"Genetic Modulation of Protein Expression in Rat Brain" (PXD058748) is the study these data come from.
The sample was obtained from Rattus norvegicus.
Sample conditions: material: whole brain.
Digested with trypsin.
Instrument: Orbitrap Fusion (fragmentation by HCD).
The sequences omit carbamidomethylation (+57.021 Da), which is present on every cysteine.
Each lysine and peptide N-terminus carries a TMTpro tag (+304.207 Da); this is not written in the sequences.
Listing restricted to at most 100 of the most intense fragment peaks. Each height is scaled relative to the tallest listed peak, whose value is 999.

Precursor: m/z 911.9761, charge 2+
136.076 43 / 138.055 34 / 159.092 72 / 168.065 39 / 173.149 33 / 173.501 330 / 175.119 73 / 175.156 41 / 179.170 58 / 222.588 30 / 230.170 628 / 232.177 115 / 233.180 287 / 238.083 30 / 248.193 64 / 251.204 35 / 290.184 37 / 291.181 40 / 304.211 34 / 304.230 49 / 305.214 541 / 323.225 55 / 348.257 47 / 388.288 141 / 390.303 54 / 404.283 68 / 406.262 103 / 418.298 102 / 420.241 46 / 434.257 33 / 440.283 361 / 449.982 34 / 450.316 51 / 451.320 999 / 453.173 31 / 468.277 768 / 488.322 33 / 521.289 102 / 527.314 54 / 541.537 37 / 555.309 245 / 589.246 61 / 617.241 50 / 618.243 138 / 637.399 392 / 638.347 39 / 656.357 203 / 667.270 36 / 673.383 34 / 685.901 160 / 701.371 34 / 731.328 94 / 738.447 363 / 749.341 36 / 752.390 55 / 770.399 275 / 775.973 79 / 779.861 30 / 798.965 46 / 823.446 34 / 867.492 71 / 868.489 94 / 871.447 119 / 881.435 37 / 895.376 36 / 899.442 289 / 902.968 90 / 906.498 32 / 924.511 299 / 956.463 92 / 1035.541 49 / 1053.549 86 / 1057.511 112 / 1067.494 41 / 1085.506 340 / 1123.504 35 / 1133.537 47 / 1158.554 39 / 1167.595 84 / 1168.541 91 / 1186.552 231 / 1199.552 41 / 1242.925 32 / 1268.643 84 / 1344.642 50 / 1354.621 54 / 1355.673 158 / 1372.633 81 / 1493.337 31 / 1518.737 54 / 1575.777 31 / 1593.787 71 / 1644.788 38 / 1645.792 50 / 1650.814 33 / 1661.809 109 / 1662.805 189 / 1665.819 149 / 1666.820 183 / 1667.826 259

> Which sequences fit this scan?
YSTNEGETWK
Confidence: very strong

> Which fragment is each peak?
y1 +K at 451.320; y2 +W at 637.399; y3 +T at 738.447; y4 +E at 867.492; y5 +G at 924.511; y6 +E at 1053.549; y7 +N at 1167.595; y8 +T at 1268.643; y9 +S at 1355.673; b1 +Y at 468.277; b2 +S at 555.309; b3 +T at 656.357; b4 +N at 770.399; b5 +E at 899.442; b6 +G at 956.463; b7 +E at 1085.506; b8 +T at 1186.552; b9 +W at 1372.633; y5-H2O at 906.498; y6-H2O at 1035.541; b3-H2O at 638.347; b4-H2O at 752.390; b5-H2O at 881.435; b7-H2O at 1067.494; b8-H2O at 1168.541; b9-H2O at 1354.621; a1 at 440.283; a2 at 527.314; a5 at 871.447; a7 at 1057.511; a8 at 1158.554; a9 at 1344.642; parent-H2O^2 at 902.968; imm(Y) at 136.076; imm(W) at 159.092; intact tag at 305.214